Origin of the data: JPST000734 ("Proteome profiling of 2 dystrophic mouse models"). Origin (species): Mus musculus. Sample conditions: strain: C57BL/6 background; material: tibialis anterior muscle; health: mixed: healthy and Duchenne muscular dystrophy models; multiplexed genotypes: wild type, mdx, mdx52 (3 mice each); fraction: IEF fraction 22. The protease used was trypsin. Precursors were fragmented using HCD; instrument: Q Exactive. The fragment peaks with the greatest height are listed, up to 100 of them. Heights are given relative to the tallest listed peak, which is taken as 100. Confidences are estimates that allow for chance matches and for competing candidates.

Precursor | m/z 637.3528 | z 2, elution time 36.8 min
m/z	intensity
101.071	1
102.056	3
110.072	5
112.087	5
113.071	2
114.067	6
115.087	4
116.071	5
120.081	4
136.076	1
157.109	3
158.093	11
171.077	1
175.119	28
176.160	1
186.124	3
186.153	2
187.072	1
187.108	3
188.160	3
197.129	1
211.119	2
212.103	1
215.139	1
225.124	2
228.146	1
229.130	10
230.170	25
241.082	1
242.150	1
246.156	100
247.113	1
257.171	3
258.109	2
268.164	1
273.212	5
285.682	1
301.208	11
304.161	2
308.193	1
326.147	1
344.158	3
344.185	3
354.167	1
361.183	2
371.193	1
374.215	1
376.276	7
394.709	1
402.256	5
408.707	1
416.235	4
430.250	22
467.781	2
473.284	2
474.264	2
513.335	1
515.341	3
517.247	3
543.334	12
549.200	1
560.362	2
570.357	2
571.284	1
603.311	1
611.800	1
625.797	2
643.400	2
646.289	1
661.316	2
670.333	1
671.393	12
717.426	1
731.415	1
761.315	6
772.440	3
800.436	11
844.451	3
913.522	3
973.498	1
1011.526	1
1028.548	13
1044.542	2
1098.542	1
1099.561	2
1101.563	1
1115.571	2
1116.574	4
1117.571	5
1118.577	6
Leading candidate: [+229.1629]-AELQELN[+0.9840]AR
Confidence: very high, 99%
Mods: a TMT 6/10/11-plex tag on the N-terminus and deamidation on N7
Precursor mass error: +2.6 ppm
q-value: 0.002
Protein match: Synemin (Synm, Q70IV5)
Protein positions: 13-21
Organism: Mus musculus
Measured neutral mass: 1272.691 Da
Ions assigned:
* 101.07 = imm Q
* 102.06 = imm E
* 112.09 = imm R-17
* 157.11 = y1-18
* 158.09 = y1-17
* 175.12 = y1
* 187.07 = int N[+0.9840]A
* 228.15 = y2-18
* 229.13 = y2-17
* 230.17 = tag ion
* 242.15 = int LQ
* 246.16 = y2
* 258.11 = int QE
* 273.21 = a1
* 301.21 = b1
* 344.16 = y3-17
* 361.18 = y3
* 371.19 = int ELQ
* 402.26 = a2
* 430.25 = b2
* 474.26 = y4
* 515.34 = a3
* 543.33 = b3
* 603.31 = y5
* 643.40 = a4
* 671.39 = b4
* 772.44 = a5
* 800.44 = b5
* 844.45 = y7
* 913.52 = b6
* 973.50 = y8
* 1011.53 = b7-17
* 1028.55 = b7